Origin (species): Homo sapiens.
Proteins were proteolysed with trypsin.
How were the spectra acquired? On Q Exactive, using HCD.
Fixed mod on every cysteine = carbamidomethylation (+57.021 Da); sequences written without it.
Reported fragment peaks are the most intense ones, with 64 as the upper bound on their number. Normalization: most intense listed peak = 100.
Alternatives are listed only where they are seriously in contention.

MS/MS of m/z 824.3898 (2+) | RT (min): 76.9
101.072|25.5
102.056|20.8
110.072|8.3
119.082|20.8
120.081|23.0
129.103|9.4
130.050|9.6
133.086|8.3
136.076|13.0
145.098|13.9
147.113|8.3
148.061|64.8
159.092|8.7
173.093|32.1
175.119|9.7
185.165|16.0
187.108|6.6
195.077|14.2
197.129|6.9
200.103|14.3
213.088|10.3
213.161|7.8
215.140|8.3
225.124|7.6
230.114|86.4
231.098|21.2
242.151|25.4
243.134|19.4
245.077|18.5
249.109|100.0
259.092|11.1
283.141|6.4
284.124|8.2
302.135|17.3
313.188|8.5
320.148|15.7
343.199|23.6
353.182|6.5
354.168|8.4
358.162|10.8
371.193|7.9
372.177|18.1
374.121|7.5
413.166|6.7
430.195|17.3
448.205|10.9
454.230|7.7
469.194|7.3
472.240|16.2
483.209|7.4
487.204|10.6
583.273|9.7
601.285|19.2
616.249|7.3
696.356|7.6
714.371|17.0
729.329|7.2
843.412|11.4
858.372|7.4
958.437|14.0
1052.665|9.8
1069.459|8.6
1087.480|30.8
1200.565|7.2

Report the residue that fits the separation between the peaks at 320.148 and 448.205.
The gap comes to 128.057. The residue that fits is glutamine (Q), residue mass 128.059.

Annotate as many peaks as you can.
- y2, 249.109
- b2, 230.114
- y1, 148.061
- int AT, 173.093
- b9, 1087.480
- immonium Q, 101.072
- int QL, 242.151
- b3, 343.199
- y2-H2O, 231.098
- immonium E, 102.056
- int LE, 243.134
- b5, 601.285
- int ED, 245.077
- int LEE, 372.177
- y4-H2O, 430.195
- y3-H2O, 302.135
- b6, 714.371
- b4, 472.240
- y3, 320.148
- int QA, 200.103
- b8, 958.437
- int AT-CO, 145.098
- b7, 843.412
- int EE, 259.092
- y4, 448.205
- int LED, 358.162
- int ELED, 487.204
- b2-NH3, 213.088
- b5-H2O, 583.273
- y1-H2O, 130.050
- int LQA, 313.188
- int LEE-H2O, 354.168
- int LE-CO, 215.140
- int QLE, 371.193
- b4-H2O, 454.230
- int LE-H2O, 225.124
- b6-H2O, 696.356
- int EDE, 374.121
- b10, 1200.565
- int QLE-H2O, 353.182

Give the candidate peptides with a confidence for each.
TQLEELEDELQATE
Estimated probability: 0.99
Other candidates: none in contention

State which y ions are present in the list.
y1, y2, y3 and y4.

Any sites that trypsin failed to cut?
No.